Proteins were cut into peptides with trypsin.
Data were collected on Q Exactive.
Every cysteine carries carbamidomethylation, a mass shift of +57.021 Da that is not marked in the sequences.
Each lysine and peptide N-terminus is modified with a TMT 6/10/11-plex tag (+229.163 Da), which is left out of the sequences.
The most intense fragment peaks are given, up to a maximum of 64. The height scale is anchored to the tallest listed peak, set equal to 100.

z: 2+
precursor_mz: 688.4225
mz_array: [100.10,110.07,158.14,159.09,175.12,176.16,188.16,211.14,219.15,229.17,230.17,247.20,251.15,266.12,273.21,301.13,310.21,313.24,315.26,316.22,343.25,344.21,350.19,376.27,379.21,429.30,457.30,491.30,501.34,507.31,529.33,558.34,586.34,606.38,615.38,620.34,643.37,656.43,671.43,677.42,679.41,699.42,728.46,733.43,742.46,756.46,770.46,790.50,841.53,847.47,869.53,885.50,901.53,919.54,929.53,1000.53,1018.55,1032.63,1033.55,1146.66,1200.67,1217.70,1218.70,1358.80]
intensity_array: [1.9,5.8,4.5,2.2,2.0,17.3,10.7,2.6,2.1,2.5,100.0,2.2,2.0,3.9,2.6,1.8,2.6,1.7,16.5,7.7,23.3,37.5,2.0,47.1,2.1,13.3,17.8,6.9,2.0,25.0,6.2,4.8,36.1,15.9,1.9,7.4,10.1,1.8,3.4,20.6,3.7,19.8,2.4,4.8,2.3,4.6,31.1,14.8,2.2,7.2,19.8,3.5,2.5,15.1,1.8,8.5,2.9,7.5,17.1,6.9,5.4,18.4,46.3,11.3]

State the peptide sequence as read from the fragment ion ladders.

Taking the precursor at m/z 688.4225 with its charge of 2+, we get a neutral mass of 1374.830 Da.

We read the y series from the C-terminus, starting from water plus a proton (19.018):
y1 376.27: +357.25 = K(+229.16)
y2 507.31: +131.04 = M
y3 606.38: +99.07 = V
y4 677.42: +71.04 = A
y5 790.50: +113.08 = L/I
y6 919.54: +129.04 = E
y7 1032.63: +113.09 = L/I
How far from the last y ion to MH+? 343.21 = N with the terminal +229.16

Stepping through the b ions from the N-terminus, beginning from a proton (1.007):
b1 344.21: +343.20 = N with the terminal +229.16
b2 457.30: +113.09 = L/I
b3 586.34: +129.04 = E
b4 699.42: +113.08 = L/I
b5 770.46: +71.04 = A
b6 869.53: +99.07 = V
Remainder from the last b ion to MH+ minus water: 488.30 = maybe K(+229.16) + M; order not shown

Assigned peptide NIELAVMK, theoretical mass 1374.831 Da. Caveat: nothing in these steps tells L from I.

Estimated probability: 99%
Peak assignments: 376.27: y1; 507.31: y2; 606.38: y3; 677.42: y4; 790.50: y5; 919.54: y6; 1032.63: y7; 344.21: b1; 457.30: b2; 586.34: b3; 699.42: b4; 770.46: b5; 869.53: b6; 901.53: y6-18; 316.22: a1; 429.30: a2; 558.34: a3; 671.43: a4; 742.46: a5; 841.53: a6; 679.41: precursor-18^2; 230.17: whole tag